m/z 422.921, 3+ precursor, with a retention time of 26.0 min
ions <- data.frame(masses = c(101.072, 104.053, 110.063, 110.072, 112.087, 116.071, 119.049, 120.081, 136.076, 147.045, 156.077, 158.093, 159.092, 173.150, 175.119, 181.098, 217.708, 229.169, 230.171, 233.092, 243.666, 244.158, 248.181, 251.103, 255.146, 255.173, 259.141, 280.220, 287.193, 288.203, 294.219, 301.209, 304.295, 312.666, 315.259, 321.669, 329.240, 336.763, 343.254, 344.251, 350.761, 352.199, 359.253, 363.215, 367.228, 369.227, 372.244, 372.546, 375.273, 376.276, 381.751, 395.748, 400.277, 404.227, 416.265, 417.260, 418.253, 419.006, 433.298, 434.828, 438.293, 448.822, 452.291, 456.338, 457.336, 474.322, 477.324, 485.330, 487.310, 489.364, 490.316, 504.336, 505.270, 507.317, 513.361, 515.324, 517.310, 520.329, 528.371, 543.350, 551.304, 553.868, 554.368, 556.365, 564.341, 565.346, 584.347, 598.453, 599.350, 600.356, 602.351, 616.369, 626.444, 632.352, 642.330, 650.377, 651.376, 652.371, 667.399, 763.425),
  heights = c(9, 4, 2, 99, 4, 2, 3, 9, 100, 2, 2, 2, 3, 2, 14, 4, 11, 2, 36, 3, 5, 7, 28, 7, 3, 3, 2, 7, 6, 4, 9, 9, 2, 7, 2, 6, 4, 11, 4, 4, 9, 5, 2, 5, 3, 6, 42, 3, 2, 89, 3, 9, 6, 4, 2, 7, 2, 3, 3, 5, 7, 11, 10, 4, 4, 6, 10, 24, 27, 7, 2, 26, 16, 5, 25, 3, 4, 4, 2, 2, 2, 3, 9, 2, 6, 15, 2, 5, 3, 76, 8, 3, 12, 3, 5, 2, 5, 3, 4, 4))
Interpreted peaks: {"y1": 376.276, "y2": 504.336, "y3": 667.399, "b1": 301.209, "b2": 372.244, "b3": 485.330, "b4": 600.356, "b5": 763.425, "y1-NH3": 359.253, "y2-NH3": 487.310, "y2-NH3++": 244.158, "y3-NH3": 650.377, "a2": 344.251, "a3": 457.336, "imm. Q": 101.072, "imm. Y": 136.076, "whole tag": 230.171}
Top hit: (+229.16)-AAIDYQK(+229.16) 0.99
Share of listed intensity explained: 45%
Backbone bonds with an ion: 6 of 6
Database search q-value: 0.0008
Stretches of unproven order: none

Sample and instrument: The sample material stems from Rattus norvegicus. Digestion enzyme: trypsin. Spectra were recorded on Q Exactive HF using HCD fragmentation.